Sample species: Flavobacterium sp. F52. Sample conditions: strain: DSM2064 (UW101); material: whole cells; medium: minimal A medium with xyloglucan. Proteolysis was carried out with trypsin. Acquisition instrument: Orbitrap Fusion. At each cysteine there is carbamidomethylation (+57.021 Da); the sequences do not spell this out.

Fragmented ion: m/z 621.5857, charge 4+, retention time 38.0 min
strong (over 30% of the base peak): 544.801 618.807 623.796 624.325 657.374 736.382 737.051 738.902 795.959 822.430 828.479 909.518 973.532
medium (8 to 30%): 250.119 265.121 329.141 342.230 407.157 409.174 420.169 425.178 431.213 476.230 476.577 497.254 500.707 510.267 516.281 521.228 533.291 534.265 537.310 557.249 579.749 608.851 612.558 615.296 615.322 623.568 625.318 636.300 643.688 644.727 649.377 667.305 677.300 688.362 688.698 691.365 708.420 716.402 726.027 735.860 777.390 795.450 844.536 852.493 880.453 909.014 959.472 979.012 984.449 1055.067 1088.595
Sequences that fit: {"LFNYENILYPKPYPVVKEEK": 0.99}
Modified residues: none
Formula: C120H179N25O32
Calculated monoisotopic mass: 2482.3148 Da
Matched intensity: 26%
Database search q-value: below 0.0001
Interpreted peaks: 738.90 (y12^2), 657.37 (y11^2), 544.80 (y9^2), 828.48 (y7), 973.53 (y16^2), 407.16 (internal NYE), 1055.07 (y17^2), 1088.60 (y9), 795.45 (y13^2), 608.85 (y10^2), 425.18 (internal FNY), 909.01 (y15^2), 667.31 (b5), 533.29 (y4)